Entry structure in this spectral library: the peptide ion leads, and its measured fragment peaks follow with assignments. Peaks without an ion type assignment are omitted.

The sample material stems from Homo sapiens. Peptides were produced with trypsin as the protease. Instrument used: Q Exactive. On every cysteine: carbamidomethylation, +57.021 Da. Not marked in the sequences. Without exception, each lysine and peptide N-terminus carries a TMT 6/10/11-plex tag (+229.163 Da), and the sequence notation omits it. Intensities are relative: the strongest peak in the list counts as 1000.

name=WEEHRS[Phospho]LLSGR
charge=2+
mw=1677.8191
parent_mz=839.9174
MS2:
[110.071,148] imm(H)
[112.087,77] imm(R-NH3)
[158.092,70] y1-NH3
[175.119,148] y1
[230.170,1000] tag ion
[232.140,44] y2
[302.146,39] y3-NH3
[319.173,41] y3
[388.256,79] a1
[416.250,75] b1
[432.259,29] y4
[517.296,37] a2
[545.293,154] b2
[545.341,57] y5
[614.361,112] y6-H3PO4
[646.337,76] a3
[674.334,161] b3
[811.398,55] b4
Certainty: very high